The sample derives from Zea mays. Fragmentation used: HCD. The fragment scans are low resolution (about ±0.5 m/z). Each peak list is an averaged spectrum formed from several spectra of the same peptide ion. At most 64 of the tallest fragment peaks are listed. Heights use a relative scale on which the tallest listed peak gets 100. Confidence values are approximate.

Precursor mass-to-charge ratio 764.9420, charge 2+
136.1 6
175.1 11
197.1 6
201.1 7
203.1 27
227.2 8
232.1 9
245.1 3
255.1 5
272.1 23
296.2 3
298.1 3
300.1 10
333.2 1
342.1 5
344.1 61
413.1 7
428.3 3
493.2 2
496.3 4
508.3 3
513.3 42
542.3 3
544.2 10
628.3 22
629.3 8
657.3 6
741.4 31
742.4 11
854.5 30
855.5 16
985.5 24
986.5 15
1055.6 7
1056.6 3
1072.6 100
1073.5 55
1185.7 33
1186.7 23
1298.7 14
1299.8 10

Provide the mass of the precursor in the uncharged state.
1527.869 Da, i.e. (m/z − 1.00728) × 2.

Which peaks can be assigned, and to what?
175.1 = y1+ +R; 272.1 = y2+ +P; 513.3 = y4+ +LK; 628.3 = y5+ +D; 741.4 = y6+ +L; 854.5 = y7+ +L; 428.3 = y7++; 985.5 = y8+ +M; 493.2 = y8++; 1072.6 = y9+ +S; 1185.7 = y10+ +I; 1298.7 = y11+ +L; 344.1 = b3+ +TEL; 544.2 = b5+ +IS; 255.1 = y2-NH3+; 496.3 = y4-NH3+; 1055.6 = y9-NH3+; 657.3 = b6-H2O+; 203.1 = a2+; 629.3 = y5+ iso1; 742.4 = y6+ iso1; 855.5 = y7+ iso1; 986.5 = y8+ iso1; 1056.6 = y9-NH3+ iso1; 1073.5 = y9+ iso1; 1186.7 = y10+ iso1; 1299.8 = y11+ iso1

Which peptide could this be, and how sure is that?
TELISMLLDLKPR
Probability: 0.99

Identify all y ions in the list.
y1, y2, y4, y5, y6, y7, y8, y9, y10 and y11.

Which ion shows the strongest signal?
The peak at m/z 1072.6 is y9+: the last 9 residues (SMLLDLKPR), charge 1+.

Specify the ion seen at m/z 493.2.
mz=493.2; ion=y8++; description=the last 8 residues (MLLDLKPR), charge 2+

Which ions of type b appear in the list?
b3 and b5.